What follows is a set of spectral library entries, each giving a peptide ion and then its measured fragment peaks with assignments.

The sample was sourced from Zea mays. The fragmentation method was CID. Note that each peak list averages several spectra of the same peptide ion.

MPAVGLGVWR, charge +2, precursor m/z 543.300
229.097/3 [b2+]
252.129/2
268.160/5 [int PAV]
300.132/18 [b3+]
325.181/4 [int PAVG]
344.166/4 [y2-NH3+]
361.192/4 [y2+]
371.204/6 [a4+]
399.200/5 [b4+]
410.268/3
438.263/3 [int PAVGL]
456.220/2 [b5+]
460.261/3 [y3+]
477.772/39 [y9++]
517.280/24 [y4+]
541.310/3
594.352/2
630.363/16 [y5+]
670.361/3 [y6-NH3+]
686.410/6
687.383/100 [y6+]
785.476/5
786.451/64 [y7+]
857.487/70 [y8+]
867.473/2
937.515/1 [y9-NH3+]
954.539/39 [y9+]
Confidence: 99%